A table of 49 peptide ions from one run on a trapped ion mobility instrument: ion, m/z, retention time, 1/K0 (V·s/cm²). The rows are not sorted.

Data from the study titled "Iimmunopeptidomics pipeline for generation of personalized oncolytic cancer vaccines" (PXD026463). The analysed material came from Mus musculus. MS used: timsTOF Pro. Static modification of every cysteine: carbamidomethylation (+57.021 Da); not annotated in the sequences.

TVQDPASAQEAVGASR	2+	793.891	13.2	1.063
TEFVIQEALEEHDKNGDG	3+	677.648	20.7	0.937
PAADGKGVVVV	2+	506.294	16.7	0.859
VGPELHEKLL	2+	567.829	16.6	0.926
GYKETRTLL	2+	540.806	11.9	0.927
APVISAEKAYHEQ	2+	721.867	15.3	1.067
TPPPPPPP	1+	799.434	13.1	1.092
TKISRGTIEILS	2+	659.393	17.1	0.987
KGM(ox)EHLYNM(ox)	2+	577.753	3.5	0.909
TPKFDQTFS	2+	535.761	15.6	0.884
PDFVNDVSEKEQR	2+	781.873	15.0	1.052
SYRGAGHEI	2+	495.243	3.4	0.857
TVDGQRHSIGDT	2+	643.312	8.7	0.961
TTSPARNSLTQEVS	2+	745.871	12.9	1.036
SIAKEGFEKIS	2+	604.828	12.9	0.965
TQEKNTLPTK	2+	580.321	3.8	0.918
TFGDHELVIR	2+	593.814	16.0	0.957
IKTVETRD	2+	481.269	14.9	0.847
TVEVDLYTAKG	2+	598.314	17.1	0.930
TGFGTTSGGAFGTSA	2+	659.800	19.5	0.994
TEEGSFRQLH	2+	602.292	10.1	0.920
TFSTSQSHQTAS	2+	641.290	8.6	0.936
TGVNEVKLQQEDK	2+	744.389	11.0	1.088
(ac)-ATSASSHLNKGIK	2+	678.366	9.9	1.066
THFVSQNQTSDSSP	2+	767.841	10.4	1.047
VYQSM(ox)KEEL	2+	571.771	10.9	0.895
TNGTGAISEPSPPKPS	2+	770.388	13.7	1.034
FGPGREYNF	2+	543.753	17.2	0.866
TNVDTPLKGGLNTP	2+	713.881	17.6	1.008
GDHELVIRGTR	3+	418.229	13.7	0.785
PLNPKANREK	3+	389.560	0.1	0.734
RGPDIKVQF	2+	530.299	16.7	0.881
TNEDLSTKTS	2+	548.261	8.5	0.864
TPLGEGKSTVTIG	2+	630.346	15.4	0.968
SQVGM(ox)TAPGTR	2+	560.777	8.6	0.895
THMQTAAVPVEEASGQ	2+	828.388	14.7	1.093
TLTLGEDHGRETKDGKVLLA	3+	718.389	14.7	1.006
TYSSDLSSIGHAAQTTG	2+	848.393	17.5	1.109
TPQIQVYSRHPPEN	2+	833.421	12.4	1.127
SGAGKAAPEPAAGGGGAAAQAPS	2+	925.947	11.0	1.149
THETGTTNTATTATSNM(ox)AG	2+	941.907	9.3	1.154
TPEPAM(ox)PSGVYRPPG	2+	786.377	14.7	1.051
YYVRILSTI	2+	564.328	23.6	0.934
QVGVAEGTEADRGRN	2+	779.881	12.8	1.097
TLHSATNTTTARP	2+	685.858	12.8	1.017
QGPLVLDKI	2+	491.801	20.9	0.871
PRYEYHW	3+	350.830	14.0	0.716
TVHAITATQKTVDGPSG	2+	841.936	11.5	1.126
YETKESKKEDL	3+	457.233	3.2	0.784